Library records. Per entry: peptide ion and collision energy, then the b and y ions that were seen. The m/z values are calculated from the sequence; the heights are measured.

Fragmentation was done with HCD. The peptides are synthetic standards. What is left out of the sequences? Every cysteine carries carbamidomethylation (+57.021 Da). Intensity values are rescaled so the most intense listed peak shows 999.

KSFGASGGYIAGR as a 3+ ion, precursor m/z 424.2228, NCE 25
175.119 ... 60 y1
208.634 ... 150 y4(2+)
232.140 ... 190 y2
290.166 ... 70 y5(2+)
303.178 ... 999 y3
318.161 ... 20 b7(2+)
346.672 ... 30 b8(2+)
416.262 ... 649 y4
420.224 ... 20 b4
428.203 ... 20 b9(2+)
491.261 ... 90 b5
578.293 ... 40 b6
579.325 ... 110 y5
635.315 ... 50 b7
636.346 ... 70 y6
692.336 ... 400 b8
780.400 ... 10 y8
855.400 ... 490 b9
968.484 ... 20 b10

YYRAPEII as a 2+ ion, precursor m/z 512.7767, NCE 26
132.102 ... 260 y1
245.186 ... 110 y2
326.166 ... 20 b5(2+)
390.687 ... 140 b6(2+)
447.229 ... 160 b7(2+)
471.281 ... 10 y4
483.235 ... 20 b3
554.272 ... 40 b4
651.325 ... 10 b5
698.420 ... 60 y6
780.367 ... 999 b6
861.483 ... 30 y7
893.452 ... 719 b7

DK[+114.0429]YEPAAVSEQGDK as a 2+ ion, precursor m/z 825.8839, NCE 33
147.113 ... 30 y1
262.140 ... 20 y2
319.161 ... 90 y3
358.172 ... 200 b2
447.220 ... 150 y4
501.249 ... 30 y10(2+)
521.235 ... 260 b3
576.262 ... 110 y5
650.278 ... 130 b4
663.294 ... 410 y6
762.363 ... 150 y7
818.368 ... 10 b6
833.400 ... 150 y8
889.405 ... 20 b7
904.437 ... 80 y9
988.473 ... 20 b8
1001.490 ... 999 y10
1130.532 ... 190 y11
1293.596 ... 220 y12

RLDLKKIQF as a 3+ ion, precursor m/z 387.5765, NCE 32
166.086 ... 340 y1
270.192 ... 90 b2
385.219 ... 999 b3
388.755 ... 40 y6(2+)
434.292 ... 50 b7(2+)
498.303 ... 120 b4
535.324 ... 70 y4
626.398 ... 110 b5
663.419 ... 80 y5
754.493 ... 30 b6

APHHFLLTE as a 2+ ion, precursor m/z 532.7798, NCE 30
148.060 ... 370 y1
169.097 ... 40 b2
249.108 ... 999 y2
295.645 ... 10 b5(2+)
306.156 ... 40 b3
352.187 ... 200 b6(2+)
362.192 ... 60 y3
380.205 ... 20 y6(2+)
408.729 ... 250 b7(2+)
443.215 ... 70 b4
448.735 ... 10 y7(2+)
459.253 ... 170 b8(2+)
497.261 ... 50 y8(2+)
590.283 ... 130 b5
703.367 ... 460 b6
759.404 ... 20 y6
816.452 ... 460 b7
896.462 ... 40 y7
917.499 ... 80 b8

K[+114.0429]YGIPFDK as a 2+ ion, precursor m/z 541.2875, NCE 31
147.113 ... 100 y1
262.140 ... 200 y2
406.208 ... 80 b2
409.208 ... 80 y3
420.219 ... 20 y7(2+)
463.230 ... 70 b3
506.261 ... 999 y4
576.314 ... 220 b4
619.345 ... 30 y5
673.367 ... 20 b5
676.366 ... 440 y6
820.435 ... 20 b6
839.430 ... 240 y7
935.462 ... 20 b7

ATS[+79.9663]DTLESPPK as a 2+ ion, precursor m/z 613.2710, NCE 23
147.113 ... 130 y1
173.092 ... 500 b2
244.166 ... 270 y2
341.218 ... 999 y3
428.250 ... 849 y4
455.117 ... 180 b4
527.229 ... 110 y9(2+)
556.165 ... 110 b5
557.293 ... 380 y5
577.753 ... 509 y10(2+)
670.377 ... 420 y6
771.425 ... 280 y7
798.292 ... 150 b7
885.324 ... 150 b8
886.452 ... 260 y8
1053.450 ... 989 y9

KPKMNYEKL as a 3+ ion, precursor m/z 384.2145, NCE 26
132.102 ... 120 y1
226.155 ... 170 b2
260.197 ... 110 y2
446.223 ... 90 b7(2+)
463.244 ... 90 y7(2+)
510.271 ... 40 b8(2+)
511.771 ... 999 y8(2+)
552.303 ... 70 y4
666.346 ... 60 y5
797.386 ... 190 y6
891.439 ... 100 b7
925.481 ... 80 y7

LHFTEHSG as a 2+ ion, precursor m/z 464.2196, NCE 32
163.071 ... 150 y2
251.150 ... 999 b2
300.130 ... 360 y3
383.188 ... 140 b6(2+)
398.219 ... 110 b3
407.678 ... 939 y7(2+)
429.173 ... 70 y4
530.221 ... 180 y5
628.309 ... 100 b5
677.289 ... 599 y6
814.348 ... 130 y7

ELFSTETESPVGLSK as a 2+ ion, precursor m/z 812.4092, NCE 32
147.113 ... 90 y1
234.145 ... 500 y2
243.134 ... 999 b2
347.229 ... 100 y3
390.202 ... 160 b3
404.250 ... 569 y4
477.234 ... 30 b4
503.319 ... 60 y5
574.296 ... 20 y11(2+)
578.282 ... 20 b5
600.372 ... 899 y6
687.404 ... 689 y7
707.325 ... 20 b6
816.446 ... 330 y8
917.494 ... 749 y9
1024.447 ... 10 b9
1046.536 ... 480 y10
1147.584 ... 410 y11
1234.616 ... 579 y12
1381.685 ... 220 y13

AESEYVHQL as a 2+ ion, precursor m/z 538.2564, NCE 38
132.102 ... 73 y1
201.087 ... 799 b2
260.160 ... 218 y2
288.119 ... 91 b3
397.219 ... 999 y3
417.162 ... 18 b4
496.288 ... 164 y4
659.351 ... 182 y5
788.394 ... 54 y6
875.426 ... 145 y7

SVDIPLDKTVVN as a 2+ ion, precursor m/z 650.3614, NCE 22
133.061 ... 80 y1
187.108 ... 90 b2
232.129 ... 120 y2
302.135 ... 549 b3
415.219 ... 420 b4
434.742 ... 20 b8(2+)
443.256 ... 90 y8(2+)
485.266 ... 40 b9(2+)
499.798 ... 30 y9(2+)
512.271 ... 20 b5
534.800 ... 90 b10(2+)
560.340 ... 10 y5
584.335 ... 130 b11(2+)
675.367 ... 20 y6
788.451 ... 20 y7
868.477 ... 340 b8
885.504 ... 999 y8
969.525 ... 70 b9
998.588 ... 30 y9
1068.594 ... 390 b10
1113.615 ... 90 y10
1167.662 ... 100 b11

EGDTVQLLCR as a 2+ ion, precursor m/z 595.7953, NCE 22
175.119 ... 100 y1
187.071 ... 20 b2
302.098 ... 50 b3
335.150 ... 350 y2
345.192 ... 20 y5(2+)
394.726 ... 30 y6(2+)
403.146 ... 80 b4
445.250 ... 20 y7(2+)
448.234 ... 400 y3
502.214 ... 130 b5
502.763 ... 20 y8(2+)
531.274 ... 10 y9(2+)
561.318 ... 420 y4
630.273 ... 50 b6
689.376 ... 999 y5
743.357 ... 50 b7
788.445 ... 190 y6
856.441 ... 50 b8
889.492 ... 90 y7
1004.519 ... 30 y8
1016.472 ... 20 b9